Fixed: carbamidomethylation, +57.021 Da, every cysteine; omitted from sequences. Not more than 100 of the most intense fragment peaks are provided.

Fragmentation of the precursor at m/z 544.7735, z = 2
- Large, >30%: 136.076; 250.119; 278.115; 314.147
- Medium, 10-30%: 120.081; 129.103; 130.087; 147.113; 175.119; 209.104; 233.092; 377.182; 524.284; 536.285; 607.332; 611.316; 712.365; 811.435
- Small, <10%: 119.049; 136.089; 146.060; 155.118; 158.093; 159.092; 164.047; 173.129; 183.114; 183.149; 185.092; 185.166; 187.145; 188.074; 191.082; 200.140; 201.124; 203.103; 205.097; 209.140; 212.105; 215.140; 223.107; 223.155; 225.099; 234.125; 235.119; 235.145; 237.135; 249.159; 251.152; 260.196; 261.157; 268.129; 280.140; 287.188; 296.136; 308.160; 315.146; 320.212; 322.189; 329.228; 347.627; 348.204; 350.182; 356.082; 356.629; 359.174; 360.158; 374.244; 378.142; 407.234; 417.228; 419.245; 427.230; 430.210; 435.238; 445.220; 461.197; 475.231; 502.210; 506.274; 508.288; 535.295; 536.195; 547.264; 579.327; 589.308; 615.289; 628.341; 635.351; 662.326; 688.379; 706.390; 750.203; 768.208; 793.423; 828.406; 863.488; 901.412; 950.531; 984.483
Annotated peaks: 314.147 y3 +HAS | 427.230 y4 +L | 524.284 y5 +P | 611.316 y6 +S | 712.365 y7 +T | 811.435 y8 +V | 278.115 b2 +NY | 377.182 b3 +V | 296.136 y3-H2O | 506.274 y5-H2O | 793.423 y8-H2O | 359.174 b3-H2O | 360.158 b3-NH3 | 250.119 a2 | 173.129 internal-VT-CO | 183.114 internal-VT-H2O | 185.092 internal-SP | 201.124 internal-VT | 209.104 internal-HA | 223.155 internal-LH-CO | 251.152 internal-LH | 322.189 internal-LHA | 348.204 internal-PLH | 435.238 internal-SPLH | 136.076 immonium Y
Rank 1: NYVTSPLHAS 99%
Molecular formula: C48H73N13O16 | Calculated monoisotopic mass: 1087.5298 Da | Intensity explained: 51% | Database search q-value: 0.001 | Peptide ends: one end was not made by the enzyme | Order not shown by the fragments: N1-Y2, H8-S10

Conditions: Conditions of this sample: organism: Plasmodium falciparum; strain: NF54; extract: streptavidin pull-down of biotinylated proteins; method: nanoLC-MS/MS Orbitrap Exploris 480 DDA positive mode. Peptides were generated by digestion with trypsin. Dissociation method: HCD.